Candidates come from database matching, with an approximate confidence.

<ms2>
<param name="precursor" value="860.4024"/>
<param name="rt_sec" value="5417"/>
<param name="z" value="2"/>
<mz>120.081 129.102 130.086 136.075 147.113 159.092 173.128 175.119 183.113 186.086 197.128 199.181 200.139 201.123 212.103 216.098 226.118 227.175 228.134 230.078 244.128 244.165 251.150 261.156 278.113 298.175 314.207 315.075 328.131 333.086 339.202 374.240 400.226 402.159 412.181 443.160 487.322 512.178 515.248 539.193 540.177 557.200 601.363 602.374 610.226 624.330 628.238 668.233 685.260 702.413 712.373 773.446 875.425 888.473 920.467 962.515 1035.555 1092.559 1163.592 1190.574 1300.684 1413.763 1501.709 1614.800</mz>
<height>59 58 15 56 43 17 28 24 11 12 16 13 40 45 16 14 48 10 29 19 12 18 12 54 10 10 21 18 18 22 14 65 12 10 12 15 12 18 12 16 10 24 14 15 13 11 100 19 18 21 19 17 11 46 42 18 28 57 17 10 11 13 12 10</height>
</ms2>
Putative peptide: (-17.03)-QLCDNAGFDATNILNK
P(correct): 0.99
Molecular formula: C73H114N20O26S
Precursor error: -1.8 ppm
Share of listed intensity explained: 62%
Backbone bonds with an ion: 13 of 15
From protein: T-complex protein 1 subunit eta (CCT7, Q99832)
Organism: Homo sapiens
Order not shown by the fragments: Q1-C3
Fragment annotation: [(120.081, "imm. F"), (129.102, "y1-H2O"), (130.086, "y1-NH3"), (147.113, "y1"), (186.086, "internal-NA"), (197.128, "a2"), (199.181, "internal-IL-CO"), (200.139, "internal-NI-CO"), (216.098, "internal-TN"), (227.175, "internal-IL"), (228.134, "internal-NI"), (230.078, "internal-DN"), (244.128, "y2-NH3"), (261.156, "y2"), (328.131, "b3"), (333.086, "internal-CDN"), (374.240, "y3"), (402.159, "internal-DATN"), (443.160, "b4"), (487.322, "y4"), (539.193, "b5-H2O"), (540.177, "b5-NH3"), (557.200, "b5"), (601.363, "y5"), (610.226, "b6-H2O"), (628.238, "b6"), (668.233, "b7-NH3"), (685.260, "b7"), (702.413, "y6"), (773.446, "y7"), (888.473, "y8"), (1035.555, "y9"), (1092.559, "y10"), (1163.592, "y11")]

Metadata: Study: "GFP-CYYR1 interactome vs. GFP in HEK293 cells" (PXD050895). organism=Homo sapiens. Sample details: strain: HEK293; material: cell lysate; extract: GFP-Trap affinity pull-down. The digestion used trypsin. Fragmentation was carried out by HCD, with Q Exactive HF-X as the instrument.